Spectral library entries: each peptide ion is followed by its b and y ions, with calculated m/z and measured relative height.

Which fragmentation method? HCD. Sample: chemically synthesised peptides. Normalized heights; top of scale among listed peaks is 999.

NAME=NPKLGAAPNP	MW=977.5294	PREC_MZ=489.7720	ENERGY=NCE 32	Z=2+
m/z,RA,annotation
116.071,913,y1
212.103,700,b2
230.114,85,y2
326.692,35,b7(2+)
327.166,219,y3
340.198,96,b3
375.219,67,b8(2+)
398.203,35,y4
453.282,173,b4
581.341,144,b6
652.378,999,b7
749.430,75,b8
863.473,153,b9

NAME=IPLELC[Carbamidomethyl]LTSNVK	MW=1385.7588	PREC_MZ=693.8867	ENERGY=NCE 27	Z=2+
m/z,RA,annotation
147.113,46,y1
211.144,188,b2
246.181,22,y2
324.228,40,b3
360.224,20,y3
411.213,2,y7(2+)
447.256,52,y4
453.271,138,b4
467.755,8,y8(2+)
532.276,4,y9(2+)
548.304,62,y5
566.355,39,b5
588.818,19,y10(2+)
637.345,999,y11(2+)
661.388,57,y6
726.385,29,b6
821.419,144,y7
839.470,13,b7
934.503,126,y8
940.517,8,b8
1027.549,3,b9
1063.545,133,y9
1141.592,14,b10
1176.629,116,y10
1240.661,12,b11
1273.682,47,y11

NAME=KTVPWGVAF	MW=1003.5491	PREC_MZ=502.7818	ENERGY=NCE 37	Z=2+
m/z,RA,annotation
166.086,999,y1
230.150,24,b2
237.123,410,y2
329.218,95,b3
335.190,8,b6(2+)
579.293,8,y5
612.350,15,b5
669.372,297,b6
676.345,36,y6
768.440,113,b7
839.477,32,b8

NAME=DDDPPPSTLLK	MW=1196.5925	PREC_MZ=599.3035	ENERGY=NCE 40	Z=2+
m/z,RA,annotation
147.113,361,y1
231.061,492,b2
260.197,159,y2
329.710,81,y6(2+)
346.088,186,b3
373.281,45,y3
378.237,508,y7(2+)
426.763,182,y8(2+)
443.141,29,b4
474.329,53,y4
561.361,86,y5
658.413,548,y6
755.466,999,y7
852.519,289,y8

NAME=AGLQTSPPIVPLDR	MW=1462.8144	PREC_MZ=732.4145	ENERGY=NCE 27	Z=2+
m/z,RA,annotation
129.066,2,b2
175.119,38,y1
242.150,137,b3
290.146,11,y2
370.208,84,b4
403.230,6,y3
405.248,7,y7(2+)
453.774,172,y8(2+)
471.256,53,b5
497.290,4,y9(2+)
500.283,389,y4
558.288,107,b6
599.351,68,y5
611.843,17,y11(2+)
655.341,10,b7
668.385,3,y12(2+)
712.435,11,y6
809.488,94,y7
865.478,18,b9
906.541,999,y8
964.546,52,b10
993.573,267,y9
1094.620,238,y10
1222.679,18,y11